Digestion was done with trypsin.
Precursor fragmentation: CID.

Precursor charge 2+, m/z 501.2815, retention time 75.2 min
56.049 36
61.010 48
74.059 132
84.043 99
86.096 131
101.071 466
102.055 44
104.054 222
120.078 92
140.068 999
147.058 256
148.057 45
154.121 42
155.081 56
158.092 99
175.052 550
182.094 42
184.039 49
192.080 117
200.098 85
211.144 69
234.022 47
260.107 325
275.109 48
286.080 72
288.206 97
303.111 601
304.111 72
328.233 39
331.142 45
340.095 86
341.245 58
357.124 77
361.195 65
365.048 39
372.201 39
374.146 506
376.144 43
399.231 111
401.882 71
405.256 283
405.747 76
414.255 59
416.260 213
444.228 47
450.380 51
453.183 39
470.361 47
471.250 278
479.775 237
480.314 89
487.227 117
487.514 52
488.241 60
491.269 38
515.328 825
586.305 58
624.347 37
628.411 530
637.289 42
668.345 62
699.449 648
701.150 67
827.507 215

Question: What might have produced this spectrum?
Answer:
#1 (carb)-MQAIVQLR (high)

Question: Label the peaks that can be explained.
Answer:
m/z 288.21: y2
m/z 416.26: y3
m/z 515.33: y4
m/z 628.41: y5
m/z 699.45: y6
m/z 827.51: y7
m/z 414.26: y7++
m/z 175.05: b1
m/z 303.11: b2
m/z 374.15: b3
m/z 487.23: b4
m/z 586.31: b5
m/z 158.09: y1-NH3
m/z 399.23: y3-NH3
m/z 405.75: y7-NH3++
m/z 286.08: b2-NH3
m/z 357.12: b3-NH3
m/z 147.06: a1
m/z 84.04: imm(Q-NH3)
m/z 86.10: imm(L/I)
m/z 101.07: imm(Q)
m/z 104.05: imm(M)

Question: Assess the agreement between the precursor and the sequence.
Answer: By calculation the m/z is 501.2817, which means an error of -0.3 ppm.